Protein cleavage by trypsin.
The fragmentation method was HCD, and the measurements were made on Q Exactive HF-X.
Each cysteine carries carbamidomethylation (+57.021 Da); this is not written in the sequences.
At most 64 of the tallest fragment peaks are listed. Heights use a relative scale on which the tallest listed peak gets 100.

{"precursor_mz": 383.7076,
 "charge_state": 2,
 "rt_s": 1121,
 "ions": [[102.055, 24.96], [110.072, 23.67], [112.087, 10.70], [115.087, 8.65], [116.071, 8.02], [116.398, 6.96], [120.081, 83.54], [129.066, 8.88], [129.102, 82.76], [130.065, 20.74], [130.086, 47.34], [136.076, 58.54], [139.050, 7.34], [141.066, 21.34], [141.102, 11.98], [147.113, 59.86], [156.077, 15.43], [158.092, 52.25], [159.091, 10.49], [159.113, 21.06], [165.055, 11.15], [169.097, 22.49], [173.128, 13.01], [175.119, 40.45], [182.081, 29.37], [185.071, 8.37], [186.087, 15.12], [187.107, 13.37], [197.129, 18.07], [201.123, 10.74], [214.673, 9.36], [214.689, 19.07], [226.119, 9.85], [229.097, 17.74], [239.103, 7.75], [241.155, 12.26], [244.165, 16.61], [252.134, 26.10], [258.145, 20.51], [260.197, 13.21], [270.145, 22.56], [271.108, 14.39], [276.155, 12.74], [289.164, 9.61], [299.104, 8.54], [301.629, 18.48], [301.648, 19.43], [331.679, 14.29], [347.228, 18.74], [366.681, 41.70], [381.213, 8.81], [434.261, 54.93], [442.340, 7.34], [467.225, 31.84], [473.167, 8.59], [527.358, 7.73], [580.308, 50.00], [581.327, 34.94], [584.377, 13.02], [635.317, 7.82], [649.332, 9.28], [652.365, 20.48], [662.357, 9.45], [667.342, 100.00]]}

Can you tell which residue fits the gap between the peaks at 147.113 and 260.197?
The gap amounts to 113.084; the matching residue is leucine or isoleucine (L/I) at residue mass 113.084.

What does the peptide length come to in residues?
7 amino acid residues.

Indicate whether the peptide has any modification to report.
No reportable modification.

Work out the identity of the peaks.
147.113 → y_1 +K
260.197 → y_2 +L
347.228 → y_3 +S
434.261 → y_4 +S
581.327 → y_5 +F
652.365 → y_6 +A
186.087 → b_2 +NA
129.102 → y_1-H2O
130.086 → y_1-NH3
158.092 → a_2
120.081 → immonium F

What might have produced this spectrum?
1. NAFSSLK (99%)